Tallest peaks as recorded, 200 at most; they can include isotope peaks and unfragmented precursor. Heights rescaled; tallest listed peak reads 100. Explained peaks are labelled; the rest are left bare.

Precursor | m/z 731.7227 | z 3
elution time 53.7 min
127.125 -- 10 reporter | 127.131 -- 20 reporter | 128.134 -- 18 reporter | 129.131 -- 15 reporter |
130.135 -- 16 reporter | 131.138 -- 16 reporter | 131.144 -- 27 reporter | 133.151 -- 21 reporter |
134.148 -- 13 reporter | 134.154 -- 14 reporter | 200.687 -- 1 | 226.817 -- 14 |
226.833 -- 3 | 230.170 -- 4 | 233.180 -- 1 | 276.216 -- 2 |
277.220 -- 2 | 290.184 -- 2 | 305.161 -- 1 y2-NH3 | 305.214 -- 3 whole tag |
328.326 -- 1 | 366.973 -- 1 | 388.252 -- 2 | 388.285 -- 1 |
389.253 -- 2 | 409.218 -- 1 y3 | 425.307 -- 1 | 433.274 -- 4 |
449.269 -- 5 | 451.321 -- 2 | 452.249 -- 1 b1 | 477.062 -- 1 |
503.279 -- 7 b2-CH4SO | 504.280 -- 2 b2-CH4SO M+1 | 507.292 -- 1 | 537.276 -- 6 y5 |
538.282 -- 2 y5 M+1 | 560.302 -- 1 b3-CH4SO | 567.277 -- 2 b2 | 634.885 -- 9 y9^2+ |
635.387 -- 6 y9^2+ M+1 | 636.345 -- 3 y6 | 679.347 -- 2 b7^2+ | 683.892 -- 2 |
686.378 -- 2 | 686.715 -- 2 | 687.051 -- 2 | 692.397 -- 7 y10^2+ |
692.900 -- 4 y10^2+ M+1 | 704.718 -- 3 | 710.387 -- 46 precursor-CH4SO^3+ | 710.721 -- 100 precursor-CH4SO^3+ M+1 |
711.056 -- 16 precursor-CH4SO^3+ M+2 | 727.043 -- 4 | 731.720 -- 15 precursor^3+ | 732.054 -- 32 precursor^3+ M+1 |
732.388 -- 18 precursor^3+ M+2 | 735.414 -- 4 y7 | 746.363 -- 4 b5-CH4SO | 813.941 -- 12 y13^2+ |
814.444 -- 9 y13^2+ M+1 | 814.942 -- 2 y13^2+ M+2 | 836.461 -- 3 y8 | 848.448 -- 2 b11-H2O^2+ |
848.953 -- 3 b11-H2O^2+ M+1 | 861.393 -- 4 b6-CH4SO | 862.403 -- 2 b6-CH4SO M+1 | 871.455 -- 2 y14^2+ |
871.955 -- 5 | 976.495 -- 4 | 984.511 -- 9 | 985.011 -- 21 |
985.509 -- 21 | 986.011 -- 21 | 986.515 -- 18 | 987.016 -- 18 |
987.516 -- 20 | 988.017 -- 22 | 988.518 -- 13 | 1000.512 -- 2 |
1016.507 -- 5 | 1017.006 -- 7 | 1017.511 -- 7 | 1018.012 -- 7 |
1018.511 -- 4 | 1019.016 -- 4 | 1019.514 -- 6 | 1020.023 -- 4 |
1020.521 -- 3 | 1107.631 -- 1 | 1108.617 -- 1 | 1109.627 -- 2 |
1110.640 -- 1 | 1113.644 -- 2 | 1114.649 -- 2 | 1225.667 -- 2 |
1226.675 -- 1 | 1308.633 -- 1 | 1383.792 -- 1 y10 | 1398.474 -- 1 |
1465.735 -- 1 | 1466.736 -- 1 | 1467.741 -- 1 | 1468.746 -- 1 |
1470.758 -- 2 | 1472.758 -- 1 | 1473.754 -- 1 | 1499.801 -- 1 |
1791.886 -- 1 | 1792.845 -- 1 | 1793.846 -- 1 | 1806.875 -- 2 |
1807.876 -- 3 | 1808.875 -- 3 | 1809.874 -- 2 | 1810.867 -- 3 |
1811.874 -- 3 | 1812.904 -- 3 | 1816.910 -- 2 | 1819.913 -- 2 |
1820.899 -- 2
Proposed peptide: [TMTpro]-M[Oxidation]DGADDK[TMTpro]TVVGASFR
Probability correct: 99%
Error: +3.2 ppm
Bond coverage: 9 of 14
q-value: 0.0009
Protein: Outer membrane protein beta-barrel domain-containing protein (Bd3340, Q6MI35)
Location: 106-120
Species: Bdellovibrio bacteriovorus
Precursor neutral mass: 2192.146 Da

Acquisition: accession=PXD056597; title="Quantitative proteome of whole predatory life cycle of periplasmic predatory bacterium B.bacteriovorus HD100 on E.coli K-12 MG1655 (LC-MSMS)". Sample species: Bdellovibrio bacteriovorus HD100. Recorded for this sample: strain: HD100 and K-12 MG1655; material: cell pellet; genotype: wild type; medium: Ca/HEPES buffer. Proteolysis was carried out with trypsin. Source instrument: Orbitrap Fusion Lumos.